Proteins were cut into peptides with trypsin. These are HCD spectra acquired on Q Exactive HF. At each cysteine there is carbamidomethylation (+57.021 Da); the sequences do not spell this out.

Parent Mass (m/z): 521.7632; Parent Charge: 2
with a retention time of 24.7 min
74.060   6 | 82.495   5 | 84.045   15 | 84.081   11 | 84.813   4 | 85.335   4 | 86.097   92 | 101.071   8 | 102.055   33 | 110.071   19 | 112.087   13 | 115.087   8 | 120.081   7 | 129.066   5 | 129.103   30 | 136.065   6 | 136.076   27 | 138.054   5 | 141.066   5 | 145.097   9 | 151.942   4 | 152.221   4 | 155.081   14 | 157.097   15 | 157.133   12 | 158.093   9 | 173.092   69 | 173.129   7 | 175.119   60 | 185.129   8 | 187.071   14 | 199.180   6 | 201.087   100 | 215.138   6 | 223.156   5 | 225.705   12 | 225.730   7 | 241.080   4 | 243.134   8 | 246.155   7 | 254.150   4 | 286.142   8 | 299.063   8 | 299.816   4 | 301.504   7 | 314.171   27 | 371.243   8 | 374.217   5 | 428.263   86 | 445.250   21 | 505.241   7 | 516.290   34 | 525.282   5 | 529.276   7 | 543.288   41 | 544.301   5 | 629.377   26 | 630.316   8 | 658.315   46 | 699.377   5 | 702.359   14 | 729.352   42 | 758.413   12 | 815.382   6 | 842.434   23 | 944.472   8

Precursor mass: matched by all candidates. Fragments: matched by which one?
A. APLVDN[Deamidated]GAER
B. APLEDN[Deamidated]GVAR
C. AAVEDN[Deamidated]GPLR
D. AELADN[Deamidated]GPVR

D, i.e. AELADN[Deamidated]GPVR. Matching b and y ions: 1 for A, 2 for B, 1 for C and 9 for D.

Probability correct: 99%
Ion assignments:
| m/z | ion |
|---|---|
| 175.119 | y1 |
| 371.243 | y3 |
| 428.263 | y4 |
| 543.288 | y5 |
| 658.315 | y6 |
| 729.352 | y7 |
| 842.434 | y8 |
| 201.087 | b2 |
| 314.171 | b3 |
| 158.093 | y1-NH3 |
| 173.092 | a2 |
| 155.081 | GP internal |
| 157.133 | LA-CO internal |
| 185.129 | LA internal |
| 187.071 | AD internal |
| 215.138 | EL-CO internal |
| 243.134 | EL internal |
| 254.150 | GPV internal |
| 84.045 | Imm-E-H2O |
| 86.097 | Imm-L/I |
| 102.055 | Imm-E |
| 112.087 | Imm-R-NH3 |